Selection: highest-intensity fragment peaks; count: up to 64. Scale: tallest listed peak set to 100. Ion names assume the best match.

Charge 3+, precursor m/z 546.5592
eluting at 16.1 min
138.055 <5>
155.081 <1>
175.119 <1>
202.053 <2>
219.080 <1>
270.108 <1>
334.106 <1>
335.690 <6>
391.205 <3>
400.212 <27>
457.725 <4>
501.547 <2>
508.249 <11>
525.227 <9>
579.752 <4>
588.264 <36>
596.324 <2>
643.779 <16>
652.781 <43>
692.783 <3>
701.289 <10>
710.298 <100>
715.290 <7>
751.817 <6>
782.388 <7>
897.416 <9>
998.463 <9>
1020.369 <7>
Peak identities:
175.119 y1 +R
335.690 y6++
400.212 y7++ +E
457.725 y8++ +D
508.249 y9++ +T
588.264 y10++ +C[Carbamidomethyl]
652.781 y11++ +E
710.298 y12++ +D
219.080 b2 +AM[Oxidation]
334.106 b3 +D
596.324 y5-NH3
782.388 y7-NH3
391.205 y7-H2O++
897.416 y8-NH3
998.463 y9-NH3
579.752 y10-NH3++
643.779 y11-H2O++
701.289 y12-H2O++
155.081 b2-CH4SO
270.108 b3-CH4SO
525.227 parent-CH4SO+++
Proposed sequence: AM[Oxidation]DEC[Carbamidomethyl]TDEGGRPQR - almost certain, 99%
Modifications: oxidation on M2 and carbamidomethylation on C5 | Elemental formula: C61H100N22O27S2 | Error: -0.7 ppm | Explained intensity: 90% | Backbone bonds with an ion: 8 of 13 | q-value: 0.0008 | Source protein: Laminin subunit gamma-1 (LAMC1, P11047) | Location: 36-49 | Residues the ladder does not order: A1-M2, G9-Q13

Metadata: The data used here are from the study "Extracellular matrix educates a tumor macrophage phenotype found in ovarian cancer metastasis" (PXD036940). Sampled organism(s): Homo sapiens. Decellularized tissue sections; ECM enriched, solubilized in 8 M urea, reduced, alkylated, Lys-C and trypsin digested; label-free nanoUPLC-MS/MS (Orbitrap), Mascot search. The sample: clinical group: ovarian cancer metastasis; extract: ECM enrichment, urea solubilization, trypsin digest. Enzymatic digestion was performed using trypsin. Instrument for these spectra: Q Exactive.